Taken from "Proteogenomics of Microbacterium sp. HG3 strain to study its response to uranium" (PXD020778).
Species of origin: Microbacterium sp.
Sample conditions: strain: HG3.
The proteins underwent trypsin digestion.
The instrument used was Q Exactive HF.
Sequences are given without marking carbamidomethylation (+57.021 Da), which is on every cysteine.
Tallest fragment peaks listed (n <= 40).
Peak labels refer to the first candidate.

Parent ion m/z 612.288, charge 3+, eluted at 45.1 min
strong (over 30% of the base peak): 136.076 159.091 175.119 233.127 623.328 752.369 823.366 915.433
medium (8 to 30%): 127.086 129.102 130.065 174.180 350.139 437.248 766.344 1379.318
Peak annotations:
y1 +R 175.119
y3 +YV 437.248
y4 +W 623.328
y5 +E 752.369
y6 +Y 915.433
b6 766.344
b7 +G 823.366
immonium Y 136.076
immonium W 159.091
Call: RHEVDEGPYEWYVR
Estimated confidence: 99%
Monoisotopic mass: 1833.8434 Da | Bonds covered: 7 of 13 | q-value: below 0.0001 | Measured neutral mass: 1833.842 Da | Order taken from the database: R1-E6, Y12-V13